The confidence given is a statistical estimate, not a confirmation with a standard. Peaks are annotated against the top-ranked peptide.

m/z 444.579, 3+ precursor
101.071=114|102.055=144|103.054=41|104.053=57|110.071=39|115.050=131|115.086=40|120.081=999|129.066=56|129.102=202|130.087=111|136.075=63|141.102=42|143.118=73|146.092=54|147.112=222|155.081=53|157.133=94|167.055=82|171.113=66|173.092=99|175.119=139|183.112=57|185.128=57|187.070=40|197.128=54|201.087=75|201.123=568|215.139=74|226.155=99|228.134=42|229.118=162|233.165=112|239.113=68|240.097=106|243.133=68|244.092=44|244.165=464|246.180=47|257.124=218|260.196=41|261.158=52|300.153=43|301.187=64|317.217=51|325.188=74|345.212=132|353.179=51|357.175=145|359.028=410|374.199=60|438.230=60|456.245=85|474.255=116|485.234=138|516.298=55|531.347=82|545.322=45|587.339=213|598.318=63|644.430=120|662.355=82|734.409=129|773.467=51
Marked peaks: 147.112: y1 +K | 244.165: y2 +P | 345.212: y3 +T | 474.255: y4 +E | 587.339: y5 +I | 734.409: y6 +F | 229.118: b2 +DI | 357.175: b3 +Q | 485.234: b4 +Q | 598.318: b5 +I | 129.102: y1-H2O | 130.087: y1-NH3 | 226.155: y2-H2O | 456.245: y4-H2O | 201.123: a2 | 215.139: int(IE-CO) | 233.165: int(IF-CO) | 243.133: int(IE) | 257.124: int(QQ) | 261.158: int(IF) | 101.071: Imm-Q | 102.055: Imm-E | 120.081: Imm-F
Call: DIQQIFIETPK - 99%
Elemental formula: C61H98N14O19
Backbone bonds with an ion: 9 of 10
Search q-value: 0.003
Protein: RNA helicase (PCOR1329_LOCUS81973, A0ABN9Y2S5)
Observed mass: 1330.715 Da
Order not fixed by the main ion series: D1-I2

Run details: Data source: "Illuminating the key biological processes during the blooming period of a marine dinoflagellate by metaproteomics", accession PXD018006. Origin (species): Prorocentrum donghaiense. Metaproteomic comparison of field-collected cells of the bloom-forming marine dinoflagellate Prorocentrum donghaiense at non-bloom, mid-bloom and late-bloom stages, asking how high biomass growth is sustained under low CO2 and inorganic nutrients. The deposited runs appear to be high-pH fractions of peptide samples. Experimental condition: material: cells (field phytoplankton); setting: coastal sea, dinoflagellate bloom area; extract: tryptic peptides, high-pH reversed-phase fraction. Digestion protease: trypsin. MS2 spectra: HCD, acquired on Q Exactive HF.